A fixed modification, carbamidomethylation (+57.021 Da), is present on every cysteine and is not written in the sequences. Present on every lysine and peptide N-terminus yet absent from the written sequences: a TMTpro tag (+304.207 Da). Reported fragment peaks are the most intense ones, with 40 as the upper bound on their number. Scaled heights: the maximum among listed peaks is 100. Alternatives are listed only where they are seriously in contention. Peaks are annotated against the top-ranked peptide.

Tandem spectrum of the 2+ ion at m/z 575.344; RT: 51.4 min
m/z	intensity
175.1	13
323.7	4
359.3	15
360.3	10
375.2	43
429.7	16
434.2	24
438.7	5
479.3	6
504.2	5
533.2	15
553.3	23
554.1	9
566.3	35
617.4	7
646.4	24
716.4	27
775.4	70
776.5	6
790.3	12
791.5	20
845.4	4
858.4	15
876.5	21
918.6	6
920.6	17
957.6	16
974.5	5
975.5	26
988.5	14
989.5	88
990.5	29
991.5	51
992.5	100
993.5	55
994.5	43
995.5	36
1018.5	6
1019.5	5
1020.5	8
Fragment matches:
775.4  b4
375.2  y3
566.3  precursor-H2O^2
716.4  y6
975.5  b6
434.2  b1
646.4  b3
876.5  b5
957.6  b6-H2O
858.4  b5-H2O
533.2  b2
175.1  y1
617.4  y5
776.5  b4 M+1
504.2  y4
Shortlist:
#1 EVIETVR (0.50)
#2 EVLETVR (0.50)
I/L variants: identical fragment masses.
Neutral mass: 1148.673 Da

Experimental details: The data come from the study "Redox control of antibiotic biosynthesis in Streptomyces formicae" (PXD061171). This sample is of Streptomyces formicae origin. The sample: material: whole-cell biomass; medium: SFM agar; time: 5 days growth. Digest: trypsin. Recorded with CID fragmentation (instrument: Orbitrap Eclipse). Fragments were measured at unit resolution, so match them within 0.5 m/z.